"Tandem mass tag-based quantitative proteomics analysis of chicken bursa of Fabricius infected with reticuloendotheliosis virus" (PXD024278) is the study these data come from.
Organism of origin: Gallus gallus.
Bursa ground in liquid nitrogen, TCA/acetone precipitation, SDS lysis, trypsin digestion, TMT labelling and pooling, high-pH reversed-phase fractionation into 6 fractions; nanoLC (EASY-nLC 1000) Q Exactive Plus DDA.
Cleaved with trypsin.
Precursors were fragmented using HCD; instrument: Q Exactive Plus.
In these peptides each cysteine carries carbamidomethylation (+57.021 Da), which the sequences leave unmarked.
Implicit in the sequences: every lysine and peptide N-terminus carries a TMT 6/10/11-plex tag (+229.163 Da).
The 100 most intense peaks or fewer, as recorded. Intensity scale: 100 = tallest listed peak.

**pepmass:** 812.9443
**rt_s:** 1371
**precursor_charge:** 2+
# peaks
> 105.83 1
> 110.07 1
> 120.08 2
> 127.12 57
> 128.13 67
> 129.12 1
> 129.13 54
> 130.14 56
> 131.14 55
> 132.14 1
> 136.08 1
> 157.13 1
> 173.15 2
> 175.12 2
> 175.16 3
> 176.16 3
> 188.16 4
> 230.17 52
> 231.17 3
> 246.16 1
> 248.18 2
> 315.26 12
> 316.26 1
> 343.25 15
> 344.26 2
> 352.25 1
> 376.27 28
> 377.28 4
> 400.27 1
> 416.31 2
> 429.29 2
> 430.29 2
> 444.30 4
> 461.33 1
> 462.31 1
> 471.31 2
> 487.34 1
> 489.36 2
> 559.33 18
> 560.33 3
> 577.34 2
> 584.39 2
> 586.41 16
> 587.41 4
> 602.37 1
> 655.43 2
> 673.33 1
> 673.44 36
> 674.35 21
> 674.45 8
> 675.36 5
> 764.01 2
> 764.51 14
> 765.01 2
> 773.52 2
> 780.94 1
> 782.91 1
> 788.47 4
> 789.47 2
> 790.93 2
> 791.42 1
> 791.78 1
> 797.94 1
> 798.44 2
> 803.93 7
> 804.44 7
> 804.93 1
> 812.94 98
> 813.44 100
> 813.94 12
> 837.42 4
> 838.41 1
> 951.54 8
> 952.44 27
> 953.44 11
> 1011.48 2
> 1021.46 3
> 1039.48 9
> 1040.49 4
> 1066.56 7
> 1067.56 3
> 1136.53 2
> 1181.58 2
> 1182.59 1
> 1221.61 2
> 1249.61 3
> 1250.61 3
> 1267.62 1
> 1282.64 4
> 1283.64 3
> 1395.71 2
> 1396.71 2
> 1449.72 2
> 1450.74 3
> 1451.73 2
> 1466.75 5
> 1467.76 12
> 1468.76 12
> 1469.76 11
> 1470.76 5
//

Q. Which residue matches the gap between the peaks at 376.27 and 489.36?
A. The spacing comes out at 113.09. That corresponds to leucine or isoleucine (L/I), residue mass 113.08.

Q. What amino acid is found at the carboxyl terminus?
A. That is lysine (K).

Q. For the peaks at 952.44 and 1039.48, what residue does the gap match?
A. The gap equals 87.04 and corresponds to serine (S), which has a residue mass of 87.03.

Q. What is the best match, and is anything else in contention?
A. LTDDYDSPIK, 99%

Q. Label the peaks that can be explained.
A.
| m/z | ion |
|---|---|
| 127.12 | reporter ion |
| 128.13 | reporter ion |
| 129.13 | reporter ion |
| 130.14 | reporter ion |
| 131.14 | reporter ion |
| 132.14 | reporter ion isotope |
| 136.08 | imm Y |
| 230.17 | whole tag |
| 231.17 | whole tag isotope |
| 315.26 | a1 |
| 316.26 | a1 isotope |
| 343.25 | b1 |
| 344.26 | b1 isotope |
| 376.27 | y1 |
| 377.28 | y1 isotope |
| 416.31 | a2 |
| 444.30 | b2 |
| 489.36 | y2 |
| 559.33 | b3 |
| 560.33 | b3 isotope |
| 586.41 | y3 |
| 587.41 | y3 isotope |
| 655.43 | y4-18 |
| 673.44 | y4 |
| 674.35 | b4 |
| 674.45 | y4 isotope |
| 675.36 | b4 isotope |
| 788.47 | y5 |
| 789.47 | y5 isotope |
| 803.93 | p-18^2 |
| 804.44 | p-18^2 isotope |
| 812.94 | p^2 |
| 813.44 | p^2 isotope |
| 813.94 | p^2 2nd isotope |
| 837.42 | b5 |
| 838.41 | b5 isotope |
| 951.54 | y6 |
| 952.44 | b6 |
| 953.44 | b6 isotope |
| 1011.48 | a7 |
| 1021.46 | b7-18 |
| 1039.48 | b7 |
| 1066.56 | y7 |
| 1067.56 | y7 isotope |
| 1136.53 | b8 |
| 1181.58 | y8 |
| 1182.59 | y8 isotope |
| 1221.61 | a9 |
| 1249.61 | b9 |
| 1250.61 | b9 isotope |
| 1282.64 | y9 |
| 1283.64 | y9 isotope |

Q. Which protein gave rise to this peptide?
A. Remodeling and spacing factor 1 (RSF1, A0A8V0XDX9), residues 401 to 410.

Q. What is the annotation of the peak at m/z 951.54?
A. m/z 951.54 is due to y6, that is, the last 6 residues (YDSPIK), charge 1+.